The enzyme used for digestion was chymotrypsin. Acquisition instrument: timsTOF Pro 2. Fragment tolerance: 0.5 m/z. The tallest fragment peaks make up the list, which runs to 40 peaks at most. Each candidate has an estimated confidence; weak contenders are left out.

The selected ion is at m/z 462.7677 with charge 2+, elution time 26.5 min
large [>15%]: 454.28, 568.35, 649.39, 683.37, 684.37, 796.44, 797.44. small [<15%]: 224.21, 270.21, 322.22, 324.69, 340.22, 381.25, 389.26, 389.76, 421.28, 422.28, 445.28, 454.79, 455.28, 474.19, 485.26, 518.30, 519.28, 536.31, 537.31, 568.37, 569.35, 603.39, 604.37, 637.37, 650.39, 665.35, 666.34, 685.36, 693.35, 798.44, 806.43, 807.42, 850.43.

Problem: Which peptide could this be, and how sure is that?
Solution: KIDFVRF
Match confidence: 99%

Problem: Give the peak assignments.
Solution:
m/z 322.22: y2
m/z 421.28: y3
m/z 568.35: y4
m/z 683.37: y5
m/z 796.44: y6
m/z 603.39: b5
m/z 665.35: y5-H2O
m/z 666.34: y5-NH3
m/z 224.21: b2-H2O
m/z 340.22: b3-NH3
m/z 684.37: y5 M+1
m/z 797.44: y6 M+1